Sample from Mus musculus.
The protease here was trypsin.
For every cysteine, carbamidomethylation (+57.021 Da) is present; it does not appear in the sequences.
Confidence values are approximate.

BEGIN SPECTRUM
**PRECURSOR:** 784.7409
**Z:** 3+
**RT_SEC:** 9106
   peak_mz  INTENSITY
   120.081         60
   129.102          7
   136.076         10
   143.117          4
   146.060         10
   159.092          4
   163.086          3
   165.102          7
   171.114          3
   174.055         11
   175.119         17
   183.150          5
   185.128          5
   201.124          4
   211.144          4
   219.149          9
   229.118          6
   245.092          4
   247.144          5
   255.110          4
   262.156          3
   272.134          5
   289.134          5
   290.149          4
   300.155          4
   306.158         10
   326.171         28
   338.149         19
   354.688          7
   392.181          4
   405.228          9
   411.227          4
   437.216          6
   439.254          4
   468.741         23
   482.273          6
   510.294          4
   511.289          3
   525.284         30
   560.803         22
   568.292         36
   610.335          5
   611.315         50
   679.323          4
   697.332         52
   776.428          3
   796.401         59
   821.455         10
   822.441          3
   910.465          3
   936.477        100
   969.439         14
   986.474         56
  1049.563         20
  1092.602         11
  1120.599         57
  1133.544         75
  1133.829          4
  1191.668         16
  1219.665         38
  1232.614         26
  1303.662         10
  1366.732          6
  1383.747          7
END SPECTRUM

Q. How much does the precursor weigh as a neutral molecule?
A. Multiplying (m/z − 1.00728) by 3 gives a neutral mass of 2351.201 Da.

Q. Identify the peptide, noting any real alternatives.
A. DRPIEPLDLAVFW(kyn)VEYVMR
Confidence in the match: 90%
Competing matches: -

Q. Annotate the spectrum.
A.
- 936.477: b8
- 1133.544: y8
- 120.081: imm. F
- 796.401: y6
- 1120.599: b10
- 986.474: y7
- 697.332: y5
- 611.315: b5
- 1219.665: b11
- 568.292: y4
- 525.284: b9++
- 326.171: internal PLD
- 1232.614: y9
- 468.741: b8++
- 560.803: b10++
- 1049.563: b9
- 338.149: internal FW(kyn)
- 175.119: y1
- 1191.668: a11
- 969.439: y7-NH3
- 1092.602: a10
- 306.158: y2
- 1303.662: y10
- 136.076: imm. Y
- 821.455: b7
- 219.149: internal VF-CO
- 405.228: y3
- 354.688: b6++
- 437.216: internal VFW(kyn)
- 229.118: internal LD
- 1366.732: b12
- 482.273: b4
- 247.144: internal VF
- 289.134: y2-NH3
- 183.150: internal PI-CO
- 610.335: b11++
- 272.134: b2
- 185.128: internal LA
- 255.110: b2-NH3
- 201.124: internal LD-CO
- 143.117: internal AV-CO
- 392.181: internal VEY
- 411.227: b7++
- 510.294: internal PLDLA
- 211.144: internal PI
- 290.149: internal W(kyn)V
- 300.155: internal DLA
- 679.323: y5-H2O
- 439.254: internal PLDL
- 159.092: imm. W
- 171.114: internal AV
- 262.156: internal W(kyn)V-CO